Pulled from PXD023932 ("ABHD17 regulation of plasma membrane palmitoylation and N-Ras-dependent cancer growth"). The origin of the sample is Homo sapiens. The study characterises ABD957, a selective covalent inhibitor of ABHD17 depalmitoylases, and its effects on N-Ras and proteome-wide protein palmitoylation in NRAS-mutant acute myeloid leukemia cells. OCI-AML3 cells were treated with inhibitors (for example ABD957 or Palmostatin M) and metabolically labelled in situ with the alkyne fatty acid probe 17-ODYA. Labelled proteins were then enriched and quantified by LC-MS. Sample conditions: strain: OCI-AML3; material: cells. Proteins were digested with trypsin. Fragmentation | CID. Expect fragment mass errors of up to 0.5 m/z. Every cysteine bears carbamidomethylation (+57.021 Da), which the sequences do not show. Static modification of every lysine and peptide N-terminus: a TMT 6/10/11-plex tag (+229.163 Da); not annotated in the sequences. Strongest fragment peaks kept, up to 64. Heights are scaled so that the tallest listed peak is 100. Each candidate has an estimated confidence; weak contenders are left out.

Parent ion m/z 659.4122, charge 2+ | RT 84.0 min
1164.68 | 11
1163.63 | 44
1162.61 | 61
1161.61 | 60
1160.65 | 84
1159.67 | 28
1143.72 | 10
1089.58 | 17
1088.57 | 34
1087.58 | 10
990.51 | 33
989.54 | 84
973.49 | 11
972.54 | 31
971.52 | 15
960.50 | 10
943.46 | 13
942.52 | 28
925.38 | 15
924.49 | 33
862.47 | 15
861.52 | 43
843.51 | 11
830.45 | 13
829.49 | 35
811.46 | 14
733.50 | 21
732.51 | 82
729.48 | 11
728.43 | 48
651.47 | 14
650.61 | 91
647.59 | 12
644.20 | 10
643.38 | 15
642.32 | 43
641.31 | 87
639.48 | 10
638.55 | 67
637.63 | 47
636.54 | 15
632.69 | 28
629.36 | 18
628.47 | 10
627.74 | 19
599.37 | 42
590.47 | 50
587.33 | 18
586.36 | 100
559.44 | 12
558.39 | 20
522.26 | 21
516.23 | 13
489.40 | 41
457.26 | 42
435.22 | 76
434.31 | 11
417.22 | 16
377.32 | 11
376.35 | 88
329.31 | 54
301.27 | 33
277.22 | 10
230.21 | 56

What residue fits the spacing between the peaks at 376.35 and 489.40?
The match is leucine or isoleucine (L/I): gap 113.05, residue mass 113.08.

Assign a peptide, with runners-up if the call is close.
VQEAATIK (0.99)

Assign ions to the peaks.
y1 +K (376.35); y2 +I (489.40); y3 +T (590.47); y5 +AA (732.51); y6 +E (861.52); y7 +Q (989.54); b1 +V (329.31); b2 +Q (457.26); b3 +E (586.36); b5 +AA (728.43); b6 +T (829.49); b7 +I (942.52); y6-H2O (843.51); b6-H2O (811.46); a1 (301.27); a3 (558.39); a4 (629.36); prec-H2O 2+ (650.61); y1 isotope (377.32); b3 isotope (587.33); b5 isotope (729.48); y5 isotope (733.50); b6 isotope (830.45); y6 isotope (862.47); b7 isotope (943.46); y7 isotope (990.51)

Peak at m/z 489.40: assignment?
m/z 489.40 corresponds to y2, i.e. the last 2 residues (IK), charge 1+.

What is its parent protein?
Transmembrane channel-like protein 8 (TMC8, Q8IU68), residues 256 to 263.

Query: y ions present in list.
y1, y2, y3, y5, y6 and y7.